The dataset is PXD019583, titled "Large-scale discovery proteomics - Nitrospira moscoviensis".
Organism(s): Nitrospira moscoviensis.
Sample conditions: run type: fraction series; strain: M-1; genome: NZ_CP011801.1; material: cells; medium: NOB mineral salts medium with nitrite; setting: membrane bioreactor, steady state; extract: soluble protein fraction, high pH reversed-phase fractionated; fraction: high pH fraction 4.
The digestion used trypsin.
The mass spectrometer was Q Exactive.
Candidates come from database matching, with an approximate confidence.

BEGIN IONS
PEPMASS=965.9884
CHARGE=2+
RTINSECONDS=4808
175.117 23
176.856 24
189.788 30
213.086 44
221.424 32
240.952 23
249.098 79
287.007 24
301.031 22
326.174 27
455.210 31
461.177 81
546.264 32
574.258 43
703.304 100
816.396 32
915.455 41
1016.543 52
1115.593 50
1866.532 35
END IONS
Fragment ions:
1016.543	y11
1115.593	y12 +V
249.098	b2 +[-17.0265]-QH
461.177	b4 +PD
574.258	b5 +L
703.304	b6 +E
816.396	b7 +L
915.455	b8 +V
546.264	a5
213.086	PD internal
455.210	PDLE internal
Candidate sequences:
1. [-17.0265]-QHPDLELVAGNIATAEAAK (90%)
Molecular formula: C84H135N23O29 | Precursor mass error: -9.0 ppm | Bond coverage: 6 of 18 | Measured neutral mass: 1929.962 Da | Stretches of unproven order: Q1-H2, P3-D4, A9-K19